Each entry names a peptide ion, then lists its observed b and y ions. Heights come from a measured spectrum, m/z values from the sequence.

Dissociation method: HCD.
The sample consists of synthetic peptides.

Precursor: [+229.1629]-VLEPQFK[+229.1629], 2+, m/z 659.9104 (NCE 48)
329.239,100.0% [b1]; 376.276,34.0% [y1]; 442.323,48.0% [b2];
523.344,33.0% [y2]; 571.365,36.0% [b3]; 668.418,3.0% [b4];
748.456,42.0% [y4]; 796.477,3.0% [b5]; 877.498,4.0% [y5];
990.582,3.0% [y6]

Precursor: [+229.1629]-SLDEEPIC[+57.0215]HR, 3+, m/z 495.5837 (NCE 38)
156.593,1.0% [y2(2+)]; 175.119,28.0% [y1]; 236.608,4.0% [y3(2+)];
293.150,2.0% [y4(2+)]; 312.178,14.0% [y2]; 317.202,15.0% [b1];
341.676,33.0% [y5(2+)]; 430.286,21.0% [b2]; 472.209,70.0% [y3];
545.313,100.0% [b3]; 585.293,37.0% [y4]; 674.356,68.0% [b4];
682.345,75.0% [y5]; 803.398,32.0% [b5]; 811.388,2.0% [y6]

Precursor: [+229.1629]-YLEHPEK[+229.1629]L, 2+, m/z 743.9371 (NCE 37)
358.231,2.0% [y4(2+)]; 393.234,37.0% [b1]; 426.761,2.0% [y5(2+)];
489.360,23.0% [y2]; 506.318,23.0% [b2]; 547.824,2.0% [y7(2+)];
618.402,8.0% [y3]; 635.360,68.0% [b3]; 678.390,11.0% [b7(2+)];
715.455,100.0% [y4]; 772.419,42.0% [b4]; 852.514,15.0% [y5];
981.557,8.0% [y6]; 998.514,5.0% [b6]; 1094.641,7.0% [y7]

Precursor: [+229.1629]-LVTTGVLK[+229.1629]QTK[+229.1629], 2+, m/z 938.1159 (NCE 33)
343.254,100.0% [b1]; 376.276,44.0% [y1]; 442.323,92.0% [b2];
477.323,27.0% [y2]; 538.366,9.0% [y5(2+)]; 543.370,39.0% [b3];
605.382,32.0% [y3]; 616.411,18.0% [y7(2+)]; 635.929,14.0% [b8(2+)];
644.418,27.0% [b4]; 666.934,10.0% [y8(2+)]; 699.958,15.0% [b9(2+)];
701.440,20.0% [b5]; 717.458,24.0% [y9(2+)]; 750.482,19.0% [b10(2+)];
766.992,32.0% [y10(2+)]; 800.508,32.0% [b6]; 913.592,26.0% [b7];
962.640,40.0% [y4]; 1075.724,34.0% [y5]; 1174.792,8.0% [y6];
1231.814,28.0% [y7]; 1270.850,12.0% [b8]; 1332.861,21.0% [y8];
1398.908,11.0% [b9]; 1433.909,41.0% [y9]; 1499.956,6.0% [b10];
1532.978,21.0% [y10]